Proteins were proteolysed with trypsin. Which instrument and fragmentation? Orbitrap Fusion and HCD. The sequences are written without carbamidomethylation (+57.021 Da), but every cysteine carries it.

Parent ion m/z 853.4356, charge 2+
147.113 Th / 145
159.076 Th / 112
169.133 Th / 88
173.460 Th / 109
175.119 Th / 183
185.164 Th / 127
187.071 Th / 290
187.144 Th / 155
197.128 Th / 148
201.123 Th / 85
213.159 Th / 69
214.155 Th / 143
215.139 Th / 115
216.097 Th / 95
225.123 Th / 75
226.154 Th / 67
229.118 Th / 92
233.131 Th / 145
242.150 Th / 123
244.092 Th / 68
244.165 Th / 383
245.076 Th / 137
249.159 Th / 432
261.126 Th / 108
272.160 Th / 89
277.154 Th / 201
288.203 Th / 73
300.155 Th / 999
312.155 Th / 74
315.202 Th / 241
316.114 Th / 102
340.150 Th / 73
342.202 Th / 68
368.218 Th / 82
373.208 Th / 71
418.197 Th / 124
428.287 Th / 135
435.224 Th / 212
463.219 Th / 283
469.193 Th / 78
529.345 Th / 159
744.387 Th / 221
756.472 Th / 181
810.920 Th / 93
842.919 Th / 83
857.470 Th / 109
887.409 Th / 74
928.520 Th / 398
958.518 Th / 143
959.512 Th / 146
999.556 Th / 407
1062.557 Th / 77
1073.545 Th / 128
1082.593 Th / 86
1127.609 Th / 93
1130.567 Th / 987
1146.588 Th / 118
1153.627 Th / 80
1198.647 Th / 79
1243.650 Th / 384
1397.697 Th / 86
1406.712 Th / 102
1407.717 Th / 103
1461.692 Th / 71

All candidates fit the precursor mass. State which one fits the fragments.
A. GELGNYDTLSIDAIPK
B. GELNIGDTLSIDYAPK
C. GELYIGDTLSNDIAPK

It's C: GELYIGDTLSNDIAPK. The b and y ion matches total 6 for A, 6 for B and 14 for C.

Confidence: 99%
Ions assigned: {"y1": 147.113, "y2": 244.165, "y3": 315.202, "y4": 428.287, "y7": 744.387, "y8": 857.470, "y9": 958.518, "y10": 1073.545, "y11": 1130.567, "y12": 1243.650, "y13": 1406.712, "b2": 187.071, "b3": 300.155, "b4": 463.219, "y2-H2O": 226.154, "a2": 159.076, "a3": 272.160, "a4": 435.224, "int TL-CO": 187.144, "int TL-H2O": 197.128, "int LS": 201.123, "int TL": 215.139, "int DI": 229.118, "int LY-CO": 249.159, "int LY": 277.154, "y13 iso1": 1407.717}